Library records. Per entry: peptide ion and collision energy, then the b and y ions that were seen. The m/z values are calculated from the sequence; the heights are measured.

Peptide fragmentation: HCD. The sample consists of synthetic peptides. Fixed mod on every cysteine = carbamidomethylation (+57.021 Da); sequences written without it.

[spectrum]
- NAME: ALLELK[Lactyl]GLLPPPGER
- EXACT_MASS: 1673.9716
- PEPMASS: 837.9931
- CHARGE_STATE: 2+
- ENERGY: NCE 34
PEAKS
• [175.119, 13] [y1]
• [185.128, 8] [b2]
• [298.213, 7] [b3]
• [304.162, 2] [y2]
• [427.255, 9] [b4]
• [458.236, 5] [y4]
• [540.339, 3] [b5]
• [555.289, 9] [y5]
• [652.341, 100] [y6]
• [740.455, 2] [b6]
• [765.425, 26] [y7]
• [797.477, 8] [b7]
• [878.509, 5] [y8]
• [910.561, 4] [b8]
• [935.531, 39] [y9]
• [1135.647, 19] [y10]
• [1248.731, 6] [y11]
• [1377.774, 2] [y12]
• [1490.858, 1] [y13]

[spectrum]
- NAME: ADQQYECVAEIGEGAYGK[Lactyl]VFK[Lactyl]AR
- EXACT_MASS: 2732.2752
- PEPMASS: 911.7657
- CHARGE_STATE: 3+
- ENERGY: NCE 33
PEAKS
• [175.119, 36] [y1]
• [187.071, 14] [b2]
• [246.156, 20] [y2]
• [315.130, 10] [b3]
• [443.188, 12] [b4]
• [446.272, 24] [y3]
• [446.766, 5] [y6++]
• [556.809, 4] [y8++]
• [593.341, 47] [y4]
• [606.252, 9] [b5]
• [692.409, 49] [y5]
• [735.294, 3] [b6]
• [770.412, 7] [y13++]
• [892.525, 19] [y6]
• [949.547, 100] [y7]
• [1112.610, 63] [y8]
• [1183.647, 11] [y9]
• [1240.668, 37] [y10]
• [1364.579, 6] [b12]
• [1369.711, 12] [y11]
• [1426.733, 31] [y12]
• [1539.817, 5] [y13]

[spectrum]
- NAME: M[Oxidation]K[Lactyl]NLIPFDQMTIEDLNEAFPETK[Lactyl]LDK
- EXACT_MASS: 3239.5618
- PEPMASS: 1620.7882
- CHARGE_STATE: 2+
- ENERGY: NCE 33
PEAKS
• [262.140, 8] [y2]
• [348.159, 68] [b2]
• [462.202, 63] [b3]
• [575.286, 100] [b4]
• [575.340, 11] [y4]
• [676.388, 14] [y5]
• [688.370, 17] [b5]
• [902.483, 66] [y7]
• [1049.551, 24] [y8]
• [1476.758, 8] [y12]

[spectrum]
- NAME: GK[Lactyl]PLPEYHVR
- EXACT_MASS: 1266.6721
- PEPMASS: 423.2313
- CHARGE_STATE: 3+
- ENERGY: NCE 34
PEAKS
• [175.119, 39] [y1]
• [206.127, 2] [y3++]
• [258.145, 12] [b2]
• [274.187, 5] [y2]
• [287.658, 3] [y4++]
• [352.180, 1] [y5++]
• [355.198, 1] [b3]
• [400.706, 35] [y6++]
• [411.246, 12] [y3]
• [457.248, 1] [y7++]
• [468.282, 1] [b4]
• [574.310, 37] [y4]
• [703.352, 25] [y5]
• [800.405, 100] [y6]
• [913.489, 6] [y7]

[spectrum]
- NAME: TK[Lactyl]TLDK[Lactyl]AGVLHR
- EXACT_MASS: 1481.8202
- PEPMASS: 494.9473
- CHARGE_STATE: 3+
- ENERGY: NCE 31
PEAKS
• [156.593, 2] [y2++]
• [175.119, 100] [y1]
• [262.669, 4] [y4++]
• [291.180, 2] [y5++]
• [302.171, 61] [b2]
• [312.178, 45] [y2]
• [326.698, 4] [y6++]
• [403.219, 31] [b3]
• [416.227, 19] [b6++]
• [425.262, 53] [y3]
• [426.756, 16] [y7++]
• [484.270, 19] [y8++]
• [516.303, 5] [b4]
• [524.330, 15] [y4]
• [581.352, 83] [y5]
• [591.336, 25] [y10++]
• [631.330, 16] [b5]
• [652.389, 26] [y6]
• [691.394, 8] [y11++]
• [831.446, 5] [b6]
• [902.483, 2] [b7]
• [967.532, 20] [y8]
• [1058.573, 2] [b9]

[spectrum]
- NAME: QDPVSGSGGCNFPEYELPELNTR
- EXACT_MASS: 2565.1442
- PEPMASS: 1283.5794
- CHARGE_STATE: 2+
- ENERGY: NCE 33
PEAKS
• [175.119, 8] [y1]
• [244.093, 12] [b2]
• [341.146, 7] [b3]
• [390.210, 9] [y3]
• [503.294, 19] [y4]
• [729.389, 79] [y6]
• [842.473, 31] [y7]
• [971.516, 21] [y8]
• [1134.579, 18] [y9]
• [1263.622, 9] [y10]
• [1360.674, 100] [y11]
• [1507.743, 17] [y12]
• [1895.859, 8] [y16]

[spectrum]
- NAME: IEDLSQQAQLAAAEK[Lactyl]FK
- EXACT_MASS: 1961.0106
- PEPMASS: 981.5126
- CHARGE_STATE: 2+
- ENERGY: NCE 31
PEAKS
• [147.113, 74] [y1]
• [243.134, 88] [b2]
• [358.161, 100] [b3]
• [471.245, 24] [b4]
• [494.297, 25] [y3]
• [694.377, 41] [y5]
• [765.414, 26] [y6]
• [836.451, 42] [y7]
• [949.535, 10] [y8]
• [1013.490, 7] [b9]
• [1077.594, 20] [y9]
• [1148.631, 24] [y10]
• [1276.690, 22] [y11]
• [1491.780, 9] [y13]

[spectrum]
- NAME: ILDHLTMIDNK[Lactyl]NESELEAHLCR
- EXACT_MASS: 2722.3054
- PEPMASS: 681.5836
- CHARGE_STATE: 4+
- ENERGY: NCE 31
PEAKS
• [175.119, 100] [y1]
• [227.175, 2] [b2]
• [240.134, 4] [b4++]
• [342.202, 60] [b3]
• [347.200, 2] [b6++]
• [372.182, 3] [y9+++]
• [415.196, 19] [y10+++]
• [449.732, 7] [y7++]
• [453.210, 12] [y11+++]
• [456.239, 8] [b11+++]
• [479.261, 3] [b4]
• [566.279, 12] [b14+++]
• [583.797, 2] [b10++]
• [585.293, 15] [y4]
• [592.345, 31] [b5]
• [609.293, 4] [b15+++]
• [679.312, 11] [y11++]
• [683.855, 11] [b11++]
• [693.393, 48] [b6]
• [785.372, 35] [y6]
• [824.433, 62] [b7]
• [937.518, 64] [b8]
• [1027.499, 3] [y8]
• [1052.544, 13] [b9]
• [1166.587, 21] [b10]
• [1357.616, 4] [y11]